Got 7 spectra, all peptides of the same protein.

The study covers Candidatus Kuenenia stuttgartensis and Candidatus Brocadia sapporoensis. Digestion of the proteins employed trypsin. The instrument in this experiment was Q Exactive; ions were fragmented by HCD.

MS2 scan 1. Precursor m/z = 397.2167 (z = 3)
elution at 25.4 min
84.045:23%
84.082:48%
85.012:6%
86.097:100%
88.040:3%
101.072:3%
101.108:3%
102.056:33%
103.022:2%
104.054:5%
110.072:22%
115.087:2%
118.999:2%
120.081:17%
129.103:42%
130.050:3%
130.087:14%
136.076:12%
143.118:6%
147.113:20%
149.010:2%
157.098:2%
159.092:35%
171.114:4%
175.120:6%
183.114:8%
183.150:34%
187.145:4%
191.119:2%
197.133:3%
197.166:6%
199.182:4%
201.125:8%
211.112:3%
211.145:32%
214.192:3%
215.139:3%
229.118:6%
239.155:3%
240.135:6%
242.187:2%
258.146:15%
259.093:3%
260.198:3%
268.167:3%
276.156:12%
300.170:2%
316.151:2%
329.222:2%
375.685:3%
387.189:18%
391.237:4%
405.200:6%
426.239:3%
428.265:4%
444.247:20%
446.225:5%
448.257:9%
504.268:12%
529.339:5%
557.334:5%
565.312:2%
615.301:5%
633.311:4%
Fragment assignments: 147.11 (y1 +K) | 276.16 (y2 +E) | 405.20 (y3 +E) | 504.27 (y4 +V) | 633.31 (y5 +E) | 242.19 (b2 +KI) | 329.22 (b3 +S) | 444.25 (b4 +D) | 557.33 (b5 +I) | 129.10 (y1-H2O) | 130.09 (y1-NH3) | 258.15 (y2-H2O) | 387.19 (y3-H2O) | 615.30 (y5-H2O) | 426.24 (b4-H2O) | 101.11 (a1) | 214.19 (a2) | 529.34 (a5) | 316.15 (internal ISD) | 84.05 (imm E-H2O) | 84.08 (imm K-NH3) | 86.10 (imm L/I) | 88.04 (imm D) | 102.06 (imm E)
Best match: KISDIEVEEK [99%]

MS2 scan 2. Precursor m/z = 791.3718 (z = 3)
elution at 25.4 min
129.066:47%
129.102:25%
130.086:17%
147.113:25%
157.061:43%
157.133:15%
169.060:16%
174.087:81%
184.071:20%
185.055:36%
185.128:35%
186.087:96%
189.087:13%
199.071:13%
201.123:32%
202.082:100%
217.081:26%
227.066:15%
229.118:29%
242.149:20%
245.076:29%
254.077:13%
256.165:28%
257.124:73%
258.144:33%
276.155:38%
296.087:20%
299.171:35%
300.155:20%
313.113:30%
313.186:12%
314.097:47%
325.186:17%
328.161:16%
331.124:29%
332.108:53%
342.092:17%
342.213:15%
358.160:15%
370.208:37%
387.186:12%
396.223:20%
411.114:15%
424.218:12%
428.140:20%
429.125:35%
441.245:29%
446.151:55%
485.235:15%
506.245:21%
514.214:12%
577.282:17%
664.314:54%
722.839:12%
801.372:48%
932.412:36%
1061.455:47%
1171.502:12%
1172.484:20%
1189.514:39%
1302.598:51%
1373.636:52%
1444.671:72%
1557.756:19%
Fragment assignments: 147.11 (y1 +K) | 276.16 (y2 +E) | 506.25 (y4 +TE) | 577.28 (y5 +A) | 664.31 (y6 +S) | 801.37 (y7 +H) | 932.41 (y8 +M) | 1061.46 (y9 +E) | 1189.51 (y10 +Q) | 1302.60 (y11 +L) | 1373.64 (y12 +A) | 1444.67 (y13 +A) | 722.84 (y13++) | 1557.76 (y14 +I) | 202.08 (b2 +NS) | 331.12 (b3 +E) | 446.15 (b4 +D) | 129.10 (y1-H2O) | 130.09 (y1-NH3) | 258.14 (y2-H2O) | 387.19 (y3-H2O) | 1171.50 (y10-H2O) | 1172.48 (y10-NH3) | 184.07 (b2-H2O) | 185.06 (b2-NH3) | 313.11 (b3-H2O) | 314.10 (b3-NH3) | 428.14 (b4-H2O) | 429.13 (b4-NH3) | 174.09 (a2) | 129.07 (internal AG) | 157.13 (internal LA-CO) | 185.13 (internal LA) | 186.09 (internal GQ) | 189.09 (internal SE-CO) | 199.07 (internal SE-H2O) | 201.12 (internal DL-CO) | 217.08 (internal SE) | 227.07 (internal ED-H2O) | 229.12 (internal DL) | 242.15 (internal QI) | 245.08 (internal ED) | 256.17 (internal IAA) | 257.12 (internal AGQ) | 299.17 (internal GQI) | 300.16 (internal DLA) | 313.19 (internal QIA) | 332.11 (internal SED) | 358.16 (internal EDL) | 370.21 (internal LAGQ)
Best match: NSEDLAGQIAALQEMHSATEEK [99%]

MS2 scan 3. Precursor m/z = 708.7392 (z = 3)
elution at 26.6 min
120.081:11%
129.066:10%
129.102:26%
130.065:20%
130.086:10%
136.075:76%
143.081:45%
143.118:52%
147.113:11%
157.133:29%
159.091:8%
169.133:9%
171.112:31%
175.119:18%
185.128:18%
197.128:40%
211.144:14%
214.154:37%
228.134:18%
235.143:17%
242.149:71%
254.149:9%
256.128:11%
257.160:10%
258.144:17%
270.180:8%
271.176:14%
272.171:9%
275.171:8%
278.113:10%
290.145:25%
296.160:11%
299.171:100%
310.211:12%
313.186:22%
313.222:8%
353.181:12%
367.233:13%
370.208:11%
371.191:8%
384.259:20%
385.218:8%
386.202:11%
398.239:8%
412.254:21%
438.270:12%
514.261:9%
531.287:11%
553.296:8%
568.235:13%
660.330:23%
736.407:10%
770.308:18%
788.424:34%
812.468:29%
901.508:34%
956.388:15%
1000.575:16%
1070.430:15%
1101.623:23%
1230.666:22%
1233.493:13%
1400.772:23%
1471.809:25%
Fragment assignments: 147.11 (y1 +K) | 275.17 (y2 +Q) | 531.29 (y4 +QQ) | 660.33 (y5 +E) | 788.42 (y6 +K) | 901.51 (y7 +I) | 1000.58 (y8 +V) | 1101.62 (y9 +T) | 1230.67 (y10 +E) | 1400.77 (y12 +GL) | 1471.81 (y13 +A) | 736.41 (y13++) | 143.08 (b2 +AA) | 242.15 (b3 +V) | 299.17 (b4 +G) | 412.25 (b5 +I) | 129.10 (y1-H2O) | 130.09 (y1-NH3) | 257.16 (y2-H2O) | 258.14 (y2-NH3) | 385.22 (y3-H2O) | 386.20 (y3-NH3) | 514.26 (y4-NH3) | 214.15 (a3) | 271.18 (a4) | 384.26 (a5) | 129.07 (internal AG) | 143.12 (internal AV-CO) | 157.13 (internal IA-CO) | 171.11 (internal AV) | 185.13 (internal IA) | 228.13 (internal AVG) | 270.18 (internal VGI) | 313.19 (internal QIA) | 370.21 (internal QIAG) | 371.19 (internal AGLE) | 398.24 (internal VGIQ)
Best match: AAVGIQIAGLETVIKEQQQK [99%]

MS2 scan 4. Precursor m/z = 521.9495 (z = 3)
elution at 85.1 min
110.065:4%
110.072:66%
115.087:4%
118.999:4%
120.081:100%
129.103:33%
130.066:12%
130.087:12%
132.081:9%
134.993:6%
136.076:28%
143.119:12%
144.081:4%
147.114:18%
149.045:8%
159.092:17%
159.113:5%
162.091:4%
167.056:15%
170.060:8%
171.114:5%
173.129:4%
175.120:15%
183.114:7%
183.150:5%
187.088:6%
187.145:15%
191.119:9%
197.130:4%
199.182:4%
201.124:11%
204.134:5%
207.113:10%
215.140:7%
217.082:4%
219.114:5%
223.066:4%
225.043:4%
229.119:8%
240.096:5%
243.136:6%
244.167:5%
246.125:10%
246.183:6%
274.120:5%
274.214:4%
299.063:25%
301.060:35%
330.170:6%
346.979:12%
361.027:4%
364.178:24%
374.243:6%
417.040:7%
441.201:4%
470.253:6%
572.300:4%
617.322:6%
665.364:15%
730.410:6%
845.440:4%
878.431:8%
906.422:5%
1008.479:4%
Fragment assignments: 147.11 (y1 +K) | 246.18 (y2 +V) | 159.11 (y3++ +A) | 374.24 (y4 +G) | 665.36 (y7 +GSF) | 201.12 (b2 +LS) | 330.17 (b3 +E) | 572.30 (b5 +LE) | 129.10 (y1-H2O) | 130.09 (y1-NH3) | 183.11 (b2-H2O) | 173.13 (a2) | 120.08 (imm F)
Best match: LSELEVEVGSFGAVK [99%]

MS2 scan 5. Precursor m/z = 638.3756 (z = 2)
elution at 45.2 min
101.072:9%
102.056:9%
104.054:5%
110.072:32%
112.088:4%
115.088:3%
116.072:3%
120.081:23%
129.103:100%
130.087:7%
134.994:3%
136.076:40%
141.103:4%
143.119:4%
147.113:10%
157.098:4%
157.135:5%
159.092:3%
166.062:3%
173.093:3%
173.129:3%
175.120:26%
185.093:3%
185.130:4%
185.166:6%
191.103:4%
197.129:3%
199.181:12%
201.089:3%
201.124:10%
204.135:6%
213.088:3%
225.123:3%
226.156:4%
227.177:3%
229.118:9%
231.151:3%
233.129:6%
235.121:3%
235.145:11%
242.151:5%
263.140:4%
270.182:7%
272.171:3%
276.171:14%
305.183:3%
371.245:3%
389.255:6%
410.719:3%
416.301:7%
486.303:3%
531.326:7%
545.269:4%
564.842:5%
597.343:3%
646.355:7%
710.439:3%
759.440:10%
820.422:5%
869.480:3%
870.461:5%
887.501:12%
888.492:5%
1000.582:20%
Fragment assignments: 175.12 (y1 +R) | 416.30 (y3 +IK) | 531.33 (y4 +D) | 646.36 (y5 +D) | 759.44 (y6 +I) | 887.50 (y7 +Q) | 1000.58 (y8 +L) | 564.84 (y9++ +K) | 276.17 (b2 +FK) | 389.26 (b3 +L) | 869.48 (y7-H2O) | 371.25 (b3-H2O) | 101.07 (imm Q) | 112.09 (imm R-NH3) | 120.08 (imm F)
Best match: FKLQIDDIKR [99%]

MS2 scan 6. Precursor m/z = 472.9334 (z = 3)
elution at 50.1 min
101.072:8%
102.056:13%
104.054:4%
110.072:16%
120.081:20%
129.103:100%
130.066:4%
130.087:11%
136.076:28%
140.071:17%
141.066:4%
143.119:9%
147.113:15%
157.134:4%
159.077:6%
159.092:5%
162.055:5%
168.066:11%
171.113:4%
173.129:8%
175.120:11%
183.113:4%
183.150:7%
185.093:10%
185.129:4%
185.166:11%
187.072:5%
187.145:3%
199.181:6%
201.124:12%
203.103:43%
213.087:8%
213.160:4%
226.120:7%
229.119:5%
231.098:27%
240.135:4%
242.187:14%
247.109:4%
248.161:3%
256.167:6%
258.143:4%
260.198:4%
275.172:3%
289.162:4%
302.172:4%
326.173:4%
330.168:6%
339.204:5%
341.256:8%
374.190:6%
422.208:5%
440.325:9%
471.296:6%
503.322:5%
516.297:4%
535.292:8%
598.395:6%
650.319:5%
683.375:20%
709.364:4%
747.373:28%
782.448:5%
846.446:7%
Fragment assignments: 147.11 (y1 +K) | 275.17 (y2 +Q) | 422.21 (y3 +M[Oxidation]) | 535.29 (y4 +L) | 650.32 (y5 +D) | 747.37 (y6 +P) | 374.19 (y6++) | 846.45 (y7 +V) | 231.10 (b2 +TE) | 330.17 (b3 +V) | 129.10 (y1-H2O) | 130.09 (y1-NH3) | 258.14 (y2-NH3) | 471.30 (y4-CH4SO) | 683.38 (y6-CH4SO) | 782.45 (y7-CH4SO) | 213.09 (b2-H2O) | 203.10 (a2) | 302.17 (a3) | 326.17 (internal PDL) | 341.26 (internal VLK) | 440.33 (internal VLKV) | 101.07 (imm Q) | 102.06 (imm E) | 104.05 (imm M)
Best match: TEVLKVPDLM[Oxidation]QK [99%]

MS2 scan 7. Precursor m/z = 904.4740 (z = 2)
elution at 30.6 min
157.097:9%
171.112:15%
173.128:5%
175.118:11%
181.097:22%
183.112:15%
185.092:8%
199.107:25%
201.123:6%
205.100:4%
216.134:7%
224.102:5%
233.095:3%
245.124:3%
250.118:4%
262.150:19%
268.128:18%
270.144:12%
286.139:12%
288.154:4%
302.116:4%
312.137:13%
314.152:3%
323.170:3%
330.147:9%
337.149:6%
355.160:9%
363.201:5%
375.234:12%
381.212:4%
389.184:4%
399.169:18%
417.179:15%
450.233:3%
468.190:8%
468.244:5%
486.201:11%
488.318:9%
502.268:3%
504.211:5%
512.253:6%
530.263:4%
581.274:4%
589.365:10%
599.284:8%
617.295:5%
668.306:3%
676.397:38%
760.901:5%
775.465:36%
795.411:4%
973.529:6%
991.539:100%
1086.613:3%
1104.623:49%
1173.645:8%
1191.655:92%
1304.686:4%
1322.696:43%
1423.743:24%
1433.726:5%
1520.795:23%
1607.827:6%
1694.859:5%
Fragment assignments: 175.12 (y1 +R) | 262.15 (y2 +S) | 375.23 (y3 +I) | 488.32 (y4 +L) | 589.37 (y5 +T) | 676.40 (y6 +S) | 775.47 (y7 +V) | 991.54 (y9 +SE) | 1104.62 (y10 +L) | 1191.66 (y11 +S) | 1322.70 (y12 +M) | 1423.74 (y13 +T) | 1520.80 (y14 +P) | 760.90 (y14++) | 1607.83 (y15 +S) | 1694.86 (y16 +S) | 201.12 (b2 +IS) | 288.15 (b3 +S) | 617.30 (b6 +PTM) | 1433.73 (b14) | 245.12 (y2-NH3) | 973.53 (y9-H2O) | 1086.61 (y10-H2O) | 1173.65 (y11-H2O) | 1304.69 (y12-H2O) | 795.41 (y15-H2O++) | 183.11 (b2-H2O) | 270.14 (b3-H2O) | 468.24 (b5-H2O) | 599.28 (b6-H2O) | 173.13 (a2) | 157.10 (internal SP-CO) | 171.11 (internal PT-CO) | 181.10 (internal PT-H2O) | 185.09 (internal SP) | 199.11 (internal PT) | 205.10 (internal TM-CO) | 233.10 (internal TM) | 268.13 (internal SPT-H2O) | 286.14 (internal SPT) | 312.14 (internal PTM-H2O) | 330.15 (internal PTM) | 417.18 (internal SPTM) | 530.26 (internal PTMSL)
Best match: ISSPTMSLSEVSTLISR [99%]

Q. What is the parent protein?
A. Exonuclease SbcC (KsCSTR_07100, Q1PZM2, Kuenenia stuttgartiensis).

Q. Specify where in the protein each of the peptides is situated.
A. TEVLKVPDLMQK (52-63), LSELEVEVGSFGAVK (92-106), AAVGIQIAGLETVIKEQQQK (107-126), NSEDLAGQIAALQEMHSATEEK (133-154), FKLQIDDIKR (155-164), KISDIEVEEK (181-190), ISSPTMSLSEVSTLISR (244-260).

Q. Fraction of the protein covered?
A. The covered part amounts to 106 of 269 residues (39%).